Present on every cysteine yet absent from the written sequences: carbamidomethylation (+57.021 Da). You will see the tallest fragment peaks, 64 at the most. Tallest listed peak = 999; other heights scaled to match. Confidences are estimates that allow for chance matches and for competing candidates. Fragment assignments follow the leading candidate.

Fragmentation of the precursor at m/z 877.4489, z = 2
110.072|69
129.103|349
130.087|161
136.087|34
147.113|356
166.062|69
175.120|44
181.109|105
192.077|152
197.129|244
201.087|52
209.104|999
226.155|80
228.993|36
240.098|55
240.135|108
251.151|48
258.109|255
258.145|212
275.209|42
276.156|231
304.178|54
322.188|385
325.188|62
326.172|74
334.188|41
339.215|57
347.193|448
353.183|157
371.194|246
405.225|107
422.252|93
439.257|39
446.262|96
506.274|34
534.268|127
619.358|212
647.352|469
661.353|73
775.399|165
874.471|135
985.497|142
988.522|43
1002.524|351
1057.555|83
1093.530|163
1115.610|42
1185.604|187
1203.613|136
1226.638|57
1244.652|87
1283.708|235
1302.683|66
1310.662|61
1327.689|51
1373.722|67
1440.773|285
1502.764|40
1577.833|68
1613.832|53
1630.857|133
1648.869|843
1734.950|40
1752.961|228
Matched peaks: nothing assigned
Peptide matches: none found
Precursor neutral mass: 1752.883 Da

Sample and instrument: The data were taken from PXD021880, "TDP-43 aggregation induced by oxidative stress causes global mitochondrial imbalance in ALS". Species: Mus musculus. Proteolytic enzyme: trypsin. The mass spectrometer used for acquisition was Q Exactive HF. Fragment m/z values are singly charged equivalents where a charge could be assigned, and as recorded otherwise.